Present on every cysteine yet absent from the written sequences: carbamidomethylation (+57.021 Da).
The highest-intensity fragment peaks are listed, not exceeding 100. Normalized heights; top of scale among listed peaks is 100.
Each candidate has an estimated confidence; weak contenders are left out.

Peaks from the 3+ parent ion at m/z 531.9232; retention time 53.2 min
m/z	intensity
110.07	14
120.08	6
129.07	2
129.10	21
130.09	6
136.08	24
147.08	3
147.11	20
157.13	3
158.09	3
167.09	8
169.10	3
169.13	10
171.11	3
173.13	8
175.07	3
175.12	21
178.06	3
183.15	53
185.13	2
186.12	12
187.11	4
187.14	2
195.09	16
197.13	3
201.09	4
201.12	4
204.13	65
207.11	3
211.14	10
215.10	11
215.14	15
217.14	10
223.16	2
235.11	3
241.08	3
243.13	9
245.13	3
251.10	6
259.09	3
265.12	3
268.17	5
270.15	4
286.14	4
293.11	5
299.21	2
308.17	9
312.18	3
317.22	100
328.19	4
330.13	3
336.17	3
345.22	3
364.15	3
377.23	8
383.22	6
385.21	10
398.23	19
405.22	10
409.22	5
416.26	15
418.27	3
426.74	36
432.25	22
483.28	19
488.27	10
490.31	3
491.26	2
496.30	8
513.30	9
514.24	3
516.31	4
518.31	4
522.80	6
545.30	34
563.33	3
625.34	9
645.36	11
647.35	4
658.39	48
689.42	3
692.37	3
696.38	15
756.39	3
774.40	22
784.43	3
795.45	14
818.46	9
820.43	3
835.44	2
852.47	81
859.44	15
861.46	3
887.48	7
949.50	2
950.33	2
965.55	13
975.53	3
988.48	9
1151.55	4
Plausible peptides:
- IEEAYEYAELAHR 0.90
Molecular formula: C71H104N18O24
Theoretical neutral mass: 1592.7471 Da
Precursor mass error: +0.4 ppm
Share of listed intensity explained: 14%
Cleavages seen: 10 of 12
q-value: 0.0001
Protein match: GTP diphosphokinase (GQ588_08920, A0A857DK40)
Species: Dehalobacter restrictus
Measured neutral mass: 1592.748 Da
Peaks accounted for: 136.08: Imm-Y, 175.12: y1, 215.14: a2, 859.44: y7, 696.38: y6, 110.07: Imm-H, 988.48: y8, 625.34: y5, 243.13: b2, 496.30: y4, 383.22: y3, 1151.55: y9, 158.09: y1-NH3, 312.18: y2
Probably mixed in: SSIEEELVR/2 at m/z 531.28, with 175.07: b2, 516.31: y4, 645.36: y5, 774.40: y6, 887.48: y7

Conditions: Sample source (organism): Dehalobacter restrictus. The digesting enzyme was trypsin. Instrument: Orbitrap Exploris 480; fragmentation: HCD.